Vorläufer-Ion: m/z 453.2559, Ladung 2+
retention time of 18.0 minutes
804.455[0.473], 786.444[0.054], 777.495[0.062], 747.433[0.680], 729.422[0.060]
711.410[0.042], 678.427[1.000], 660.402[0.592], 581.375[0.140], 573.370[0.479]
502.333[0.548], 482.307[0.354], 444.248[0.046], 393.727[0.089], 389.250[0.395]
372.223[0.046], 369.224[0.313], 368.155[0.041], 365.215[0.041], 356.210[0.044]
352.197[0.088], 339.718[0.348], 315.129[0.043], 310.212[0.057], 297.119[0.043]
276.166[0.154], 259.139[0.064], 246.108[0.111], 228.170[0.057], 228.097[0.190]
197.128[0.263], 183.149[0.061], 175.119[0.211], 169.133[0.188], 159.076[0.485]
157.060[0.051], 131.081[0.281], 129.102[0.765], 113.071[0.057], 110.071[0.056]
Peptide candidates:
1. TGSSALLTR | 99%
Elemental formula: C37H68N12O14 | Monoisotopic mass: 904.4978 Da | Precursor error: -0.6 ppm | Share of listed intensity explained: 56% | Cleavages seen: 8 of 8 | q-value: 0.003 | From protein: Trifunctional enzyme subunit alpha, mitochondrial (HADHA, P40939) | Position in protein: 30-38 | Taxon: Homo sapiens | Precursor neutral mass: 904.497 Da | Termini: one end was not made by the enzyme
Peak identities: 175.119 = y1, 276.166 = y2, 389.250 = y3, 502.333 = y4, 573.370 = y5, 660.402 = y6, 747.433 = y7, 804.455 = y8, 159.076 = b2, 246.108 = b3, 259.139 = y2-NH3, 372.223 = y3-NH3, 729.422 = y7-H2O, 365.215 = y7-H2O^2+, 786.444 = y8-H2O, 393.727 = y8-H2O^2+, 228.097 = b3-H2O, 315.129 = b4-H2O, 131.081 = a2, 444.248 = precursor-H2O^2+

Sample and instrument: Sample species: Homo sapiens. Sample conditions: material: right atrium biopsy; clinical group: mitral valve regurgitation; fraction: 3. Protease: trypsin. The instrument in this experiment was Q Exactive; ions were fragmented by HCD.